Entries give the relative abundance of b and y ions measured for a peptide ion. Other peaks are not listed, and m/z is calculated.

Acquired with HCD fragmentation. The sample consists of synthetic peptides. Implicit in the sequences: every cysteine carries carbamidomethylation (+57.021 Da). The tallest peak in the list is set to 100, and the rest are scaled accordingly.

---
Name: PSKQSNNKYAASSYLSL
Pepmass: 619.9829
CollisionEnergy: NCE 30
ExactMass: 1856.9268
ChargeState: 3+
ms2:
- peak_mz: 132.102
  abundance: 34
  label: "y1"
- peak_mz: 157.097
  abundance: 4
  label: "b3^2"
- peak_mz: 185.092
  abundance: 4
  label: "b2"
- peak_mz: 219.134
  abundance: 100
  label: "y2"
- peak_mz: 313.187
  abundance: 5
  label: "b3"
- peak_mz: 332.218
  abundance: 4
  label: "y3"
- peak_mz: 441.246
  abundance: 7
  label: "b4"
- peak_mz: 442.733
  abundance: 5
  label: "b8^2"
- peak_mz: 559.783
  abundance: 6
  label: "b10^2"
- peak_mz: 595.302
  abundance: 6
  label: "b11^2"
- peak_mz: 638.818
  abundance: 10
  label: "b12^2"
- peak_mz: 642.321
  abundance: 6
  label: "b6"
- peak_mz: 682.334
  abundance: 40
  label: "b13^2"
- peak_mz: 756.363
  abundance: 8
  label: "b7"
- peak_mz: 763.865
  abundance: 76
  label: "b14^2"
- peak_mz: 811.420
  abundance: 8
  label: "y8"
- peak_mz: 820.407
  abundance: 31
  label: "b15^2"
- peak_mz: 863.923
  abundance: 9
  label: "b16^2"
- peak_mz: 884.458
  abundance: 7
  label: "b8"

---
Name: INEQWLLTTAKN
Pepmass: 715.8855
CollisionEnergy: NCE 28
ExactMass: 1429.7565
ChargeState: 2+
ms2:
- peak_mz: 133.061
  abundance: 12
  label: "y1"
- peak_mz: 228.134
  abundance: 84
  label: "b2"
- peak_mz: 261.156
  abundance: 42
  label: "y2"
- peak_mz: 332.193
  abundance: 30
  label: "y3"
- peak_mz: 357.177
  abundance: 51
  label: "b3"
- peak_mz: 433.241
  abundance: 46
  label: "y4"
- peak_mz: 473.771
  abundance: 2
  label: "y8^2"
- peak_mz: 485.235
  abundance: 29
  label: "b4"
- peak_mz: 534.288
  abundance: 100
  label: "y5"
- peak_mz: 537.801
  abundance: 7
  label: "y9^2"
- peak_mz: 602.322
  abundance: 6
  label: "y10^2"
- peak_mz: 647.372
  abundance: 88
  label: "y6"
- peak_mz: 649.859
  abundance: 2
  label: "b11^2"
- peak_mz: 659.344
  abundance: 11
  label: "y11^2"
- peak_mz: 671.315
  abundance: 39
  label: "b5"
- peak_mz: 760.456
  abundance: 78
  label: "y7"
- peak_mz: 784.399
  abundance: 31
  label: "b6"
- peak_mz: 897.483
  abundance: 15
  label: "b7"
- peak_mz: 946.536
  abundance: 99
  label: "y8"
- peak_mz: 998.531
  abundance: 6
  label: "b8"
- peak_mz: 1074.594
  abundance: 40
  label: "y9"
- peak_mz: 1170.615
  abundance: 2
  label: "b10"
- peak_mz: 1203.637
  abundance: 66
  label: "y10"
- peak_mz: 1317.680
  abundance: 30
  label: "y11"

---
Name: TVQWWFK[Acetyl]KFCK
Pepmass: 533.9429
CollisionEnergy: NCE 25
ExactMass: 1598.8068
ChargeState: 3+
ms2:
- peak_mz: 147.113
  abundance: 1
  label: "y1"
- peak_mz: 201.123
  abundance: 17
  label: "b2"
- peak_mz: 329.182
  abundance: 3
  label: "b3"
- peak_mz: 450.244
  abundance: 4
  label: "y6^2"
- peak_mz: 454.212
  abundance: 1
  label: "y3"
- peak_mz: 543.284
  abundance: 9
  label: "y7^2"
- peak_mz: 582.307
  abundance: 2
  label: "y4"
- peak_mz: 636.323
  abundance: 31
  label: "y8^2"
- peak_mz: 700.353
  abundance: 100
  label: "y9^2"
- peak_mz: 701.341
  abundance: 3
  label: "b5"
- peak_mz: 749.887
  abundance: 7
  label: "y10^2"
- peak_mz: 752.412
  abundance: 2
  label: "y5"
- peak_mz: 899.481
  abundance: 3
  label: "y6"
- peak_mz: 1085.560
  abundance: 3
  label: "y7"

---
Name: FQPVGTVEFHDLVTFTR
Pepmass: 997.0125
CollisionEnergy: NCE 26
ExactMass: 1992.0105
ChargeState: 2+
ms2:
- peak_mz: 276.134
  abundance: 9
  label: "b2"
- peak_mz: 524.283
  abundance: 2
  label: "y4"
- peak_mz: 682.354
  abundance: 2
  label: "y11^2"
- peak_mz: 732.878
  abundance: 2
  label: "y12^2"
- peak_mz: 736.435
  abundance: 2
  label: "y6"
- peak_mz: 761.388
  abundance: 5
  label: "y13^2"
- peak_mz: 851.462
  abundance: 3
  label: "y7"
- peak_mz: 859.449
  abundance: 100
  label: "y15^2"
- peak_mz: 923.478
  abundance: 2
  label: "y16^2"
- peak_mz: 988.521
  abundance: 5
  label: "y8"
- peak_mz: 1135.589
  abundance: 4
  label: "y9"
- peak_mz: 1264.632
  abundance: 7
  label: "y10"
- peak_mz: 1363.700
  abundance: 5
  label: "y11"
- peak_mz: 1464.748
  abundance: 3
  label: "y12"
- peak_mz: 1469.742
  abundance: 1
  label: "b13"
- peak_mz: 1521.770
  abundance: 10
  label: "y13"
- peak_mz: 1620.838
  abundance: 2
  label: "y14"
- peak_mz: 1717.891
  abundance: 13
  label: "y15"

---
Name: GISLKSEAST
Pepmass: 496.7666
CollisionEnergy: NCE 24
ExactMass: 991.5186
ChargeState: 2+
ms2:
- peak_mz: 120.066
  abundance: 49
  label: "y1"
- peak_mz: 171.113
  abundance: 46
  label: "b2"
- peak_mz: 207.098
  abundance: 31
  label: "y2"
- peak_mz: 258.145
  abundance: 13
  label: "b3"
- peak_mz: 278.135
  abundance: 2
  label: "y3"
- peak_mz: 371.229
  abundance: 2
  label: "b4"
- peak_mz: 411.714
  abundance: 5
  label: "y8^2"
- peak_mz: 437.237
  abundance: 5
  label: "b9^2"
- peak_mz: 494.209
  abundance: 2
  label: "y5"
- peak_mz: 499.324
  abundance: 3
  label: "b5"
- peak_mz: 586.356
  abundance: 2
  label: "b6"
- peak_mz: 622.304
  abundance: 16
  label: "y6"
- peak_mz: 715.398
  abundance: 8
  label: "b7"
- peak_mz: 735.388
  abundance: 13
  label: "y7"
- peak_mz: 786.436
  abundance: 46
  label: "b8"
- peak_mz: 822.420
  abundance: 100
  label: "y8"
- peak_mz: 873.468
  abundance: 30
  label: "b9"

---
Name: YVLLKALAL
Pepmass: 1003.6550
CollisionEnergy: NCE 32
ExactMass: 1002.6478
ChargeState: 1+
ms2:
- peak_mz: 263.139
  abundance: 64
  label: "b2"
- peak_mz: 376.223
  abundance: 100
  label: "b3"
- peak_mz: 489.307
  abundance: 27
  label: "b4"
- peak_mz: 515.355
  abundance: 20
  label: "y5"
- peak_mz: 617.402
  abundance: 11
  label: "b5"
- peak_mz: 628.439
  abundance: 7
  label: "y6"
- peak_mz: 688.439
  abundance: 88
  label: "b6"
- peak_mz: 741.523
  abundance: 2
  label: "y7"
- peak_mz: 801.523
  abundance: 37
  label: "b7"
- peak_mz: 872.560
  abundance: 26
  label: "b8"

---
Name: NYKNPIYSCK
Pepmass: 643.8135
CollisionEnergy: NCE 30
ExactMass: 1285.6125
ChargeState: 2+
ms2:
- peak_mz: 147.113
  abundance: 8
  label: "y1"
- peak_mz: 307.143
  abundance: 19
  label: "y2"
- peak_mz: 384.191
  abundance: 2
  label: "y6^2"
- peak_mz: 394.175
  abundance: 32
  label: "y3"
- peak_mz: 406.208
  abundance: 29
  label: "b3"
- peak_mz: 505.260
  abundance: 2
  label: "y8^2"
- peak_mz: 520.251
  abundance: 41
  label: "b4"
- peak_mz: 557.239
  abundance: 39
  label: "y4"
- peak_mz: 586.792
  abundance: 6
  label: "y9^2"
- peak_mz: 670.323
  abundance: 6
  label: "y5"
- peak_mz: 730.388
  abundance: 7
  label: "b6"
- peak_mz: 767.376
  abundance: 100
  label: "y6"
- peak_mz: 881.419
  abundance: 97
  label: "y7"
- peak_mz: 893.452
  abundance: 5
  label: "b7"
- peak_mz: 980.484
  abundance: 2
  label: "b8"

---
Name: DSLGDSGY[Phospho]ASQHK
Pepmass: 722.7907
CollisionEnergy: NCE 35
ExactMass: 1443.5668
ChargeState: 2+
ms2:
- peak_mz: 147.113
  abundance: 6
  label: "y1"
- peak_mz: 203.066
  abundance: 46
  label: "b2"
- peak_mz: 284.172
  abundance: 47
  label: "y2"
- peak_mz: 373.172
  abundance: 17
  label: "b4"
- peak_mz: 412.230
  abundance: 10
  label: "y3"
- peak_mz: 435.679
  abundance: 11
  label: "y7^2"
- peak_mz: 479.195
  abundance: 40
  label: "y8^2"
- peak_mz: 499.262
  abundance: 23
  label: "y4"
- peak_mz: 536.708
  abundance: 14
  label: "y9^2"
- peak_mz: 565.219
  abundance: 20
  label: "y10^2"
- peak_mz: 570.299
  abundance: 35
  label: "y5"
- peak_mz: 621.761
  abundance: 15
  label: "y11^2"
- peak_mz: 813.329
  abundance: 18
  label: "y6"
- peak_mz: 870.351
  abundance: 59
  label: "y7"
- peak_mz: 957.383
  abundance: 66
  label: "y8"
- peak_mz: 1072.410
  abundance: 31
  label: "y9"
- peak_mz: 1129.431
  abundance: 100
  label: "y10"
- peak_mz: 1242.515
  abundance: 4
  label: "y11"

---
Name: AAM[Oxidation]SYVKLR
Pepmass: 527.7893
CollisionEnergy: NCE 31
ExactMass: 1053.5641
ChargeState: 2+
ms2:
- peak_mz: 143.081
  abundance: 22
  label: "b2"
- peak_mz: 175.119
  abundance: 21
  label: "y1"
- peak_mz: 288.203
  abundance: 13
  label: "y2"
- peak_mz: 290.117
  abundance: 13
  label: "b3"
- peak_mz: 339.719
  abundance: 4
  label: "y5^2"
- peak_mz: 377.149
  abundance: 5
  label: "b4"
- peak_mz: 383.235
  abundance: 12
  label: "y6^2"
- peak_mz: 416.298
  abundance: 31
  label: "y3"
- peak_mz: 456.752
  abundance: 58
  label: "y7^2"
- peak_mz: 492.271
  abundance: 35
  label: "y8^2"
- peak_mz: 515.366
  abundance: 49
  label: "y4"
- peak_mz: 540.212
  abundance: 3
  label: "b5"
- peak_mz: 639.281
  abundance: 3
  label: "b6"
- peak_mz: 678.430
  abundance: 44
  label: "y5"
- peak_mz: 765.462
  abundance: 100
  label: "y6"
- peak_mz: 880.460
  abundance: 1
  label: "b8"
- peak_mz: 912.497
  abundance: 14
  label: "y7"

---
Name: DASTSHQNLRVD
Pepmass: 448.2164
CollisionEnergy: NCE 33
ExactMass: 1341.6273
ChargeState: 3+
ms2:
- peak_mz: 134.045
  abundance: 3
  label: "y1"
- peak_mz: 187.071
  abundance: 40
  label: "b2"
- peak_mz: 233.113
  abundance: 3
  label: "y2"
- peak_mz: 372.704
  abundance: 2
  label: "y6^2"
- peak_mz: 389.214
  abundance: 13
  label: "y3"
- peak_mz: 441.233
  abundance: 53
  label: "y7^2"
- peak_mz: 484.749
  abundance: 45
  label: "y8^2"
- peak_mz: 502.298
  abundance: 10
  label: "y4"
- peak_mz: 535.273
  abundance: 26
  label: "y9^2"
- peak_mz: 578.789
  abundance: 100
  label: "y10^2"
- peak_mz: 605.302
  abundance: 4
  label: "b11^2"
- peak_mz: 614.307
  abundance: 5
  label: "y11^2"
- peak_mz: 616.341
  abundance: 30
  label: "y5"
- peak_mz: 744.400
  abundance: 42
  label: "y6"
- peak_mz: 881.459
  abundance: 10
  label: "y7"
- peak_mz: 968.491
  abundance: 8
  label: "y8"

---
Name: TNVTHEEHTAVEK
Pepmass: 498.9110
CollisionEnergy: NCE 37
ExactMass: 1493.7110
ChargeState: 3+
ms2:
- peak_mz: 147.113
  abundance: 44
  label: "y1"
- peak_mz: 216.098
  abundance: 100
  label: "b2"
- peak_mz: 276.155
  abundance: 42
  label: "y2"
- peak_mz: 315.166
  abundance: 8
  label: "b3"
- peak_mz: 342.687
  abundance: 3
  label: "y6^2"
- peak_mz: 375.224
  abundance: 19
  label: "y3"
- peak_mz: 407.209
  abundance: 2
  label: "y7^2"
- peak_mz: 446.261
  abundance: 22
  label: "y4"
- peak_mz: 471.730
  abundance: 1
  label: "y8^2"
- peak_mz: 474.712
  abundance: 12
  label: "b8^2"
- peak_mz: 525.236
  abundance: 8
  label: "b9^2"
- peak_mz: 540.259
  abundance: 42
  label: "y9^2"
- peak_mz: 547.309
  abundance: 24
  label: "y5"
- peak_mz: 553.273
  abundance: 2
  label: "b5"
- peak_mz: 560.755
  abundance: 4
  label: "b10^2"
- peak_mz: 590.783
  abundance: 28
  label: "y10^2"
- peak_mz: 640.318
  abundance: 9
  label: "y11^2"
- peak_mz: 682.315
  abundance: 4
  label: "b6"
- peak_mz: 684.367
  abundance: 14
  label: "y6"
- peak_mz: 697.339
  abundance: 4
  label: "y12^2"
- peak_mz: 811.358
  abundance: 4
  label: "b7"
- peak_mz: 813.410
  abundance: 16
  label: "y7"
- peak_mz: 942.453
  abundance: 29
  label: "y8"
- peak_mz: 948.417
  abundance: 3
  label: "b8"
- peak_mz: 1079.512
  abundance: 8
  label: "y9"
- peak_mz: 1180.559
  abundance: 4
  label: "y10"